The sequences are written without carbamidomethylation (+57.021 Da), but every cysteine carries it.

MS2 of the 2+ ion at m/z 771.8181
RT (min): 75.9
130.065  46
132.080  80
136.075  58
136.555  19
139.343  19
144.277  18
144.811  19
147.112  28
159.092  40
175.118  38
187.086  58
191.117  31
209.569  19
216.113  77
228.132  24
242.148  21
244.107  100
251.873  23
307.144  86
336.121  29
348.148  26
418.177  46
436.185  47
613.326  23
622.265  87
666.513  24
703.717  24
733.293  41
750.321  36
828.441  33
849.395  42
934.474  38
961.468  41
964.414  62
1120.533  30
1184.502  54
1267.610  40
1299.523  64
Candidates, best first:
  GWDGYDVQWECK (confident, 99%)
Molecular formula: C69H91N17O22S
Monoisotopic mass: 1541.6245 Da
Matched intensity: 58%
Cleavages seen: 9 of 11
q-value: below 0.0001
Taxon: Homo sapiens
Stretches of unproven order: G1-W2, G4-Y5
Labelled peaks:
130.065  46 ?
132.080  80 ?
136.075  58 imm. Y
136.555  19 ?
139.343  19 ?
144.277  18 ?
144.811  19 ?
147.112  28 y1
159.092  40 imm. W
175.118  38 ?
187.086  58 ?
191.117  31 ?
209.569  19 ?
216.113  77 a2
228.132  24 int VQ
242.148  21 ?
244.107  100 b2
251.873  23 ?
307.144  86 y2
336.121  29 int DGY
348.148  26 ?
418.177  46 y3-H2O
436.185  47 y3
613.326  23 ?
622.265  87 y4
666.513  24 ?
703.717  24 ?
733.293  41 y5-NH3
750.321  36 y5
828.441  33 ?
849.395  42 y6
934.474  38 ?
961.468  41 ?
964.414  62 y7
1120.533  30 ?
1184.502  54 y9
1267.610  40 ?
1299.523  64 y10

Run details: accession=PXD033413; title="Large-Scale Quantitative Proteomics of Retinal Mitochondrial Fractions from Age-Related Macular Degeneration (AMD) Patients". The sample was sourced from Homo sapiens. Sample details: material: retinal pigment epithelium, organelle-enriched fraction; clinical group: early AMD (Minnesota Grading System stage 2). Cleaved with trypsin. MS/MS acquired on Orbitrap Fusion Lumos.